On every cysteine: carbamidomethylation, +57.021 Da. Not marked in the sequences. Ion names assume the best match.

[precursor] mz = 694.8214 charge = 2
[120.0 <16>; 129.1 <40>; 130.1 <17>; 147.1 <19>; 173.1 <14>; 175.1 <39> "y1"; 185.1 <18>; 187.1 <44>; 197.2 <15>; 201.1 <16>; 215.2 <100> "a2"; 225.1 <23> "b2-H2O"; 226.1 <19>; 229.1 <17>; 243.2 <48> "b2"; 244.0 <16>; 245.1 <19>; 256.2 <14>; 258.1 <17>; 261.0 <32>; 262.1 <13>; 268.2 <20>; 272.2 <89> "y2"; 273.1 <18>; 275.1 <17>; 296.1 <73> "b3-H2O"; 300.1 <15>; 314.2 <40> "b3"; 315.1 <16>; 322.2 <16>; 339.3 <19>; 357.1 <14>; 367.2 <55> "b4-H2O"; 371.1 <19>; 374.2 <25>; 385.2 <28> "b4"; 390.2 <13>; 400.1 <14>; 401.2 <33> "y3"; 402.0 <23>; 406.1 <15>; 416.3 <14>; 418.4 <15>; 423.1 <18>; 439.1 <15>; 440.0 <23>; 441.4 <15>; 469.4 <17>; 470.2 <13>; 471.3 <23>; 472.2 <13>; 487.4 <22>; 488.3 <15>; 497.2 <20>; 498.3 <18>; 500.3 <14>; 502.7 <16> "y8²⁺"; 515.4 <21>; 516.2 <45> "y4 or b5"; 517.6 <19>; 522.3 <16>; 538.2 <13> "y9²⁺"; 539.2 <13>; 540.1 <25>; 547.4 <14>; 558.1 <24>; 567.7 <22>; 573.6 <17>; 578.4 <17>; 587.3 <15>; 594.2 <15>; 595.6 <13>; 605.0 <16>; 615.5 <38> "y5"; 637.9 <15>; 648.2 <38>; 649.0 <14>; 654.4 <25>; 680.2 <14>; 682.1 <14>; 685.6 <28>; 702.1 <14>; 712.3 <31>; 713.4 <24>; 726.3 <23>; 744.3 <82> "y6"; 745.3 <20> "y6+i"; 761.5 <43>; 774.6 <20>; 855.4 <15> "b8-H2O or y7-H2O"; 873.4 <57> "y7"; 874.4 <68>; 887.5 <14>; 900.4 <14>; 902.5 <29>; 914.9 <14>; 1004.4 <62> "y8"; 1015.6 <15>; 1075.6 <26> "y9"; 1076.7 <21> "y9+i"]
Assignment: ELAAMEEVDEPR (high)
Chemical formula: C57H93N15O23S
Theoretical neutral mass: 1387.6289 Da
Precursor mass error: -0.5 ppm
Share of listed intensity explained: 37%
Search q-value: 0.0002
Order taken from the database: E1-L2, V8-D9

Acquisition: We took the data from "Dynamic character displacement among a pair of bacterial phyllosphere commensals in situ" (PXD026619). Species listed for the study: Rhizobium sp. Leaf68 and Sphingomonas sp. Leaf257. Digestion enzyme: trypsin. Run on Orbitrap Fusion, fragmented with HCD. Fragment m/z values are accurate only to about 0.5.